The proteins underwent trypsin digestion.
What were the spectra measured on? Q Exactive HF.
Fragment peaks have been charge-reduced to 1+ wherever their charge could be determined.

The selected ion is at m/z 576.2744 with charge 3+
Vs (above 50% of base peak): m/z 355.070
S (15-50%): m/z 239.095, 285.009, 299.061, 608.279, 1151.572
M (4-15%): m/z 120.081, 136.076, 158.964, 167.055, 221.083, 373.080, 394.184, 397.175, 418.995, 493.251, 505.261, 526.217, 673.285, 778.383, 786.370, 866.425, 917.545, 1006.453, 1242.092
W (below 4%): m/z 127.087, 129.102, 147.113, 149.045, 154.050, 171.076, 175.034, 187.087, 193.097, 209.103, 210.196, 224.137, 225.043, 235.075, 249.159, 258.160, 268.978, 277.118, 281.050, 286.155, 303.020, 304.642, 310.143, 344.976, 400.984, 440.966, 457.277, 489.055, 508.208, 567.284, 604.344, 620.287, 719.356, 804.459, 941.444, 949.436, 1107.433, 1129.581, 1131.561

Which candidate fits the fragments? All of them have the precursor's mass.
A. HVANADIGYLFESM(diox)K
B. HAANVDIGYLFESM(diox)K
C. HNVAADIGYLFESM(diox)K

B: HAANVDIGYLFESM(diox)K.

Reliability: 90%
Annotation:
* 608.279 = b6
* 673.285 = y5
* 136.076 = Imm-Y
* 778.383 = b8
* 397.175 = y3
* 786.370 = y6
* 1006.453 = y8
* 493.251 = b5
* 526.217 = y4
* 120.081 = Imm-F
* 394.184 = b4
* 949.436 = y7
* 209.103 = b2
* 941.444 = b9
* 129.102 = y1-H2O
* 147.113 = y1
* 310.143 = y2
* 508.208 = y4-H2O
* 304.642 = b6++